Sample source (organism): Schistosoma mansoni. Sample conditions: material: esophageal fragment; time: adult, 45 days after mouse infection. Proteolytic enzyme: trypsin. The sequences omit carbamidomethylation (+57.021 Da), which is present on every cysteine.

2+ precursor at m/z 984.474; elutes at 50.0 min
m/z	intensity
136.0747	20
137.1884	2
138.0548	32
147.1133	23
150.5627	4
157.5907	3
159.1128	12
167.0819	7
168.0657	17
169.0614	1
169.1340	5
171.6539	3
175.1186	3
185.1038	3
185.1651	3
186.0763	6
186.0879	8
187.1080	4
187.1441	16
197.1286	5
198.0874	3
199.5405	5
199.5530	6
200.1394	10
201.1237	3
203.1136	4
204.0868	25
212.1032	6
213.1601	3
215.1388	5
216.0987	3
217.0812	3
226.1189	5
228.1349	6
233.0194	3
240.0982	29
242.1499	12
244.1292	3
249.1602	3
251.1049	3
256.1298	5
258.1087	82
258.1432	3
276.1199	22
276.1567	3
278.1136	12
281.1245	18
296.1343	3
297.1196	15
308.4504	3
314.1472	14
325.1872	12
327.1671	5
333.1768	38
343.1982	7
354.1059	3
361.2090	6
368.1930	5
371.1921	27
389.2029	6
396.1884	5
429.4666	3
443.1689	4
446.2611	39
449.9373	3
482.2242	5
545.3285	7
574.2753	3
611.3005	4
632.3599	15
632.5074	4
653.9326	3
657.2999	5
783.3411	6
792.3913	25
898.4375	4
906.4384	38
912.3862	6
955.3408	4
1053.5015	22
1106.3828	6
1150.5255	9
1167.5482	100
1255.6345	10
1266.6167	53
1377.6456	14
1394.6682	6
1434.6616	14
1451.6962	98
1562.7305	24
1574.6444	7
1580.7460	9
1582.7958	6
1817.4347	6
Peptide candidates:
  SSTIQGQVNFNCSVLGEK (confidence 90%)
Protein: Putative vacuolar protein sorting 26, vps26 (A0A3Q0KV65)
Protein positions: 523-540
Species: Schistosoma mansoni
Order not shown by the fragments: S1-T3
Explained peaks: [(1167.55, "y10"), (1451.70, "y13"), (258.11, "b3-H2O"), (1266.62, "y11"), (446.26, "y4"), (333.18, "y3"), (906.44, "y8"), (371.19, "b4-H2O"), (792.39, "y7"), (1562.73, "y14-NH3"), (147.11, "y1"), (276.12, "b3"), (1053.50, "y9"), (187.14, "internal TI-CO"), (632.36, "y6"), (314.15, "internal QGQ"), (1377.65, "y12-NH3"), (1434.66, "y13-NH3"), (159.11, "internal SV-CO"), (242.15, "internal IQ"), (325.19, "internal TIQ-H2O"), (200.14, "internal QV-CO"), (1150.53, "y10-NH3"), (186.09, "internal QG"), (545.33, "y5"), (343.20, "internal TIQ"), (361.21, "a4"), (389.20, "b4"), (1394.67, "y12"), (228.13, "internal QV"), (215.14, "internal TI"), (197.13, "internal TI-H2O"), (187.11, "internal SV"), (185.17, "internal VL-CO"), (213.16, "internal VL"), (258.14, "y2-H2O"), (276.16, "y2")]